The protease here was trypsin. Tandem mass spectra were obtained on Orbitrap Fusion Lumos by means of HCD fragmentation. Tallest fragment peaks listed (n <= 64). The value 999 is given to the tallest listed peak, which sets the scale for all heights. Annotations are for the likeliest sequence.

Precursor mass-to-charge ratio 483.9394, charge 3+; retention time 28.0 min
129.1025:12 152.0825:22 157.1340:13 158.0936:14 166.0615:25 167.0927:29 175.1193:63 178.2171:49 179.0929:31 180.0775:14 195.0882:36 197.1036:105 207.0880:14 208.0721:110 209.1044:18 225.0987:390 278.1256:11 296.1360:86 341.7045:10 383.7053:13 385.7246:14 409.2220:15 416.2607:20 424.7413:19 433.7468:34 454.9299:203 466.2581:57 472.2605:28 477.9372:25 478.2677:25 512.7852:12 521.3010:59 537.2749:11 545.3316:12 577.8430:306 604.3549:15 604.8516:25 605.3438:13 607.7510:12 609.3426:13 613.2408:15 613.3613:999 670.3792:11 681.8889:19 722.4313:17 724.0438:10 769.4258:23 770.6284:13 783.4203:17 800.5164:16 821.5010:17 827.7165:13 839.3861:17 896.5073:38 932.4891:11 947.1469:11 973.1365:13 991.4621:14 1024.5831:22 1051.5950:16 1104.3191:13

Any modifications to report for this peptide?
None to report.

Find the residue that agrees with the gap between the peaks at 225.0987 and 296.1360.
Here the gap is 71.0373, a match for alanine (A) with its residue mass of 71.0371.

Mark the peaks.
y1-NH3 at 158.0936, y1 at 175.1193, a2 at 197.1036, b2-H2O at 207.0880, internal HA at 209.1044, b2 at 225.0987, b3-H2O at 278.1256, b3 at 296.1360, b4 at 409.2220, y3 at 416.2607, y11 3+ at 454.9299, precursor-H2O 3+ at 477.9372, precursor-NH3 3+ at 478.2677, y8-NH3 2+ at 512.7852, y8 2+ at 521.3010, b5 at 537.2749, y9 2+ at 577.8430, y10-NH3 2+ at 604.8516, y10 2+ at 613.3613, y11 2+ at 681.8889, y6-NH3 at 783.4203, y7-NH3 at 896.5073

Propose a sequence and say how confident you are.
* SHALQLNNRQIR (99%)